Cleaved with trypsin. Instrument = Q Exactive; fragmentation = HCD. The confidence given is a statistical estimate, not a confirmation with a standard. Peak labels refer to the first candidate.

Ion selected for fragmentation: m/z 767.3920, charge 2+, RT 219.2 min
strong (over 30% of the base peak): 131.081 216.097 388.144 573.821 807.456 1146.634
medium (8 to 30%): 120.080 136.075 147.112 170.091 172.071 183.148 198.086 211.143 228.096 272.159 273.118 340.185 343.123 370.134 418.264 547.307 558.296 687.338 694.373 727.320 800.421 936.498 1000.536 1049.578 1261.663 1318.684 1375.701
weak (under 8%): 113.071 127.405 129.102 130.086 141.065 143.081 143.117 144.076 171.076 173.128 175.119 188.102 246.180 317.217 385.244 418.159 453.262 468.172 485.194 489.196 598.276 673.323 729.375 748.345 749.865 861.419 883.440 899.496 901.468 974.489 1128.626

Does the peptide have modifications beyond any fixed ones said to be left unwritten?
Yes. Modification entry: carbamidomethylation on the N-terminus.

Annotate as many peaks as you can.
y_1 at 147.112 | y_2 at 246.180 | y_3 at 317.217 | y_4 at 418.264 | y_5 at 547.307 | y_6 at 694.373 | y_7 at 807.456 | y_8 at 936.498 | y_9 at 1049.578 | y_10 at 1146.634 | y_10^2 at 573.821 | y_11 at 1261.663 | y_12 at 1318.684 | y_13 at 1375.701 | b_2 at 216.097 | b_3 at 273.118 | b_4 at 388.144 | b_5 at 485.194 | b_6 at 598.276 | b_7 at 727.320 | y_1-H2O at 129.102 | y_1-NH3 at 130.086 | y_10-H2O at 1128.626 | b_2-H2O at 198.086 | b_4-H2O at 370.134 | a_1 at 131.081 | a_2 at 188.102 | internal PL-CO at 183.148 | internal PL at 211.143 | internal TAV at 272.159 | internal PLE at 340.185 | internal PLELFE at 729.375 | imm(F) at 120.080

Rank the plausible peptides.
[Carbamidomethyl]-TGGDPLELFETAVK [85%]